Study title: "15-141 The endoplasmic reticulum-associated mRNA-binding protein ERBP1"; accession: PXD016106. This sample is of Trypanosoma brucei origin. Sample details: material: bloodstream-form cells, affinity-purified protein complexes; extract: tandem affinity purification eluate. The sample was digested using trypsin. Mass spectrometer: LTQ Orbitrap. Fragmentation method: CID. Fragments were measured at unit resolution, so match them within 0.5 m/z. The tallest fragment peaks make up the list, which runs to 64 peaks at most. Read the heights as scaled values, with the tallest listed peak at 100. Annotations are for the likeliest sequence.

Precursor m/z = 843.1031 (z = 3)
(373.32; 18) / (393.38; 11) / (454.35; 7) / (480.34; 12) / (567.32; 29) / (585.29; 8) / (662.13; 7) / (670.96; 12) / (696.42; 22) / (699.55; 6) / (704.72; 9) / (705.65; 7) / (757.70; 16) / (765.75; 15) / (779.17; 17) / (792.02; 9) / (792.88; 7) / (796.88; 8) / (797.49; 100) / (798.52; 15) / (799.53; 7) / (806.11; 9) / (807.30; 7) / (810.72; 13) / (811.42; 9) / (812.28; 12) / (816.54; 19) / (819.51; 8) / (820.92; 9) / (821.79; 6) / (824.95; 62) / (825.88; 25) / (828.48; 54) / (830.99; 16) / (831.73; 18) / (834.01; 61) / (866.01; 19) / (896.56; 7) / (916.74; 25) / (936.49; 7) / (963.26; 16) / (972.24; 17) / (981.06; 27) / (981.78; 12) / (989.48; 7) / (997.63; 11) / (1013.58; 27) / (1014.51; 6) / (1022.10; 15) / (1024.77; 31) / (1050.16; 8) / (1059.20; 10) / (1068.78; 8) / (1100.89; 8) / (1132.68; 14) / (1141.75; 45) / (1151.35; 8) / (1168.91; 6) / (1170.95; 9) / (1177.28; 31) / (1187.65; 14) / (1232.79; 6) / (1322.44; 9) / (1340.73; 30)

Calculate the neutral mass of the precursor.
A neutral mass of 2526.287 Da follows from (m/z − 1.00728) × 3.

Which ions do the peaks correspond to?
y3 = 393.38, b4 = 454.35, y4 = 480.34, y5 = 567.32, y12-H2O++ = 662.13, y12++ = 670.96, y6 = 696.42, b13-H2O++ = 699.55, y7 = 797.49, y7 M+1 = 798.52, b15++ = 816.54, b16++ = 866.01, y8 = 896.56, b17++ = 916.74, b18-H2O++ = 972.24, b18++ = 981.06, y9 = 997.63, b19++ = 1024.77, b20-H2O++ = 1059.20, b10 = 1100.89, b21-H2O++ = 1132.68, b21++ = 1141.75, b22++ = 1177.28, y12 = 1340.73

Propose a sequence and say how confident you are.
NILLHLPLVSSPMDTVTESSM(ox)AR
Confidence: 0.99